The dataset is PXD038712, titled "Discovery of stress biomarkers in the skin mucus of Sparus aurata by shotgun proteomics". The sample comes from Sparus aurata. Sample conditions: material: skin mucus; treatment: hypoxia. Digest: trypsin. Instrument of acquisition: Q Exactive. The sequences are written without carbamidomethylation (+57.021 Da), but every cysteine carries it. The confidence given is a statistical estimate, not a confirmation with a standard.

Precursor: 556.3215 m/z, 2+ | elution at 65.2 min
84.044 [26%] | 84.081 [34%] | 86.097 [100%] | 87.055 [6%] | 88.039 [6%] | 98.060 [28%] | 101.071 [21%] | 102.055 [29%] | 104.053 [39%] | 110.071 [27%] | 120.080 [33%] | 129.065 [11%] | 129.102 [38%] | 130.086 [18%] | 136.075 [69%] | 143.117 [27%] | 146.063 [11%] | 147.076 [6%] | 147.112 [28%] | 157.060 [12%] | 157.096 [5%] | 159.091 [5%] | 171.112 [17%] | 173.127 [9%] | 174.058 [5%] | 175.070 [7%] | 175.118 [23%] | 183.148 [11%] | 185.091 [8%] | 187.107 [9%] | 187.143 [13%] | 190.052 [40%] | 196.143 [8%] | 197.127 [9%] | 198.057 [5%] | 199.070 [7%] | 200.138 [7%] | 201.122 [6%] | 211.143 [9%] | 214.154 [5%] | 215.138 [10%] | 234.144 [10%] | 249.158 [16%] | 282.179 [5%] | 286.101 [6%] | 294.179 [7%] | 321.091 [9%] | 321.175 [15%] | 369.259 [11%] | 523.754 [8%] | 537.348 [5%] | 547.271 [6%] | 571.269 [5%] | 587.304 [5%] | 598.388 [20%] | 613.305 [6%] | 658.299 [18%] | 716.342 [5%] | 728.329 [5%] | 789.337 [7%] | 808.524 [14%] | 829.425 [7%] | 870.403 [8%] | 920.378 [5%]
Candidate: SSEPLPLAVAK, 90%
Formula: C50H86N12O16
Monoisotopic mass: 1110.6285 Da
Mass error: -0.0 ppm
Explained intensity: 36%
Bonds covered: 4 of 10
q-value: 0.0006
From protein: Neurobeachin-like protein 2 (NBEAL2, A0A671WLL9)
Organism: Sparus aurata
Precursor neutral mass: 1110.628 Da
Labelled peaks: 86.097 = imm L/I, 129.102 = y1-H2O, 84.081 = imm K-NH3, 102.055 = imm E, 147.112 = y1, 84.044 = imm E-H2O, 598.388 = y6, 130.086 = y1-NH3, 808.524 = y8, 157.060 = b2-H2O, 175.070 = b2, 200.138 = y2-H2O, 286.101 = b3-H2O, 147.076 = a2, 201.122 = y2-NH3, 282.179 = internal PLA